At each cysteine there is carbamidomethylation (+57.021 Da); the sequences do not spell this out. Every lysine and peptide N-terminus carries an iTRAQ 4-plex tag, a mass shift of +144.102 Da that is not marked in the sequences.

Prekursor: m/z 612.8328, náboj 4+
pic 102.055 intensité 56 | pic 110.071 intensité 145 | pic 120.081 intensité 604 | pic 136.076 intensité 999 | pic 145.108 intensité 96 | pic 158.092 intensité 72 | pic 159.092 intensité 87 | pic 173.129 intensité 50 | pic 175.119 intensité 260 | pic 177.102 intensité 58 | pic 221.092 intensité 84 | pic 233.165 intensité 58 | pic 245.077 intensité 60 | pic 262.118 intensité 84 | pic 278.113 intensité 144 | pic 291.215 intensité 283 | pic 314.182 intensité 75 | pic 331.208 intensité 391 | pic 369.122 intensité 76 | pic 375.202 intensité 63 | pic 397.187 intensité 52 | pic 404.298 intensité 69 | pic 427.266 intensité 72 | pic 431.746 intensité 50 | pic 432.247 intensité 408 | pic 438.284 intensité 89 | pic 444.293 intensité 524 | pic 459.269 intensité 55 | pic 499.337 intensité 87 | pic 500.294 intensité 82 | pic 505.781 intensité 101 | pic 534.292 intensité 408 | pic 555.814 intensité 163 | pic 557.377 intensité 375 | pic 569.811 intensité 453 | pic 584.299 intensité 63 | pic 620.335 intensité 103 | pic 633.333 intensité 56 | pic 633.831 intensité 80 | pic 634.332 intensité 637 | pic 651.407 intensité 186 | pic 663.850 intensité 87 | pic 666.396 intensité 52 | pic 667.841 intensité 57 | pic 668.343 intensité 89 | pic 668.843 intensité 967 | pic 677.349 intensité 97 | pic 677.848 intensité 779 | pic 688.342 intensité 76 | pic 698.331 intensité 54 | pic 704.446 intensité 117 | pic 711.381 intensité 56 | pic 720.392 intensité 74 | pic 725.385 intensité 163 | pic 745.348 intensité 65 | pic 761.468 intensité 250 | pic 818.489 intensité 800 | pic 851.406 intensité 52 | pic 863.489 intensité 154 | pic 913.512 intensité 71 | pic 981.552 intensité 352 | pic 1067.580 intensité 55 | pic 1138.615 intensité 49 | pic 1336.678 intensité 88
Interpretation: SFKPDFGAESIYGGFLLGVR
ID confidence: very high
PTMs: only the fixed ones | Elemental formula: C110[13C]6H174N26[15N]2O30 | Calculated monoisotopic mass: 2447.3093 Da | Error: -2.9 ppm | Cleavages seen: 15 of 19 | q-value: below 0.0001 | Precursor neutral mass: 2447.302 Da | Residues the ladder does not order: S1-K3, P4-D5, G18-V19
Labelled peaks:
- 175.119: y1+
- 331.208: y3+
- 444.293: y4+
- 557.377: y5+
- 704.446: y6+
- 761.468: y7+
- 818.489: y8+
- 981.552: y9+
- 651.407: b3+
- 863.489: b5+
- 432.247: b5++
- 505.781: b6++
- 1067.580: b7+
- 534.292: b7++
- 1138.615: b8+
- 569.811: b8++
- 634.332: b9++
- 677.848: b10++
- 158.092: y1-NH3+
- 314.182: y3-NH3+
- 427.266: y4-NH3+
- 711.381: y14-NH3++
- 1336.678: b10-H2O+
- 668.843: b10-H2O++
- 725.385: b11-H2O++
- 221.092: internal-YG
- 262.118: internal-GGF
- 278.113: internal-YGG
- 375.202: internal-GGFL
- 102.055: imm E
- 120.081: imm F
- 136.076: imm Y
- 145.108: whole tag

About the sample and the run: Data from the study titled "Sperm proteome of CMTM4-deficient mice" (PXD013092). The sample derives from Mus musculus. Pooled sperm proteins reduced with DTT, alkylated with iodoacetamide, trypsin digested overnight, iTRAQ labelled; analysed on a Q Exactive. Digested with trypsin. MS used: Q Exactive.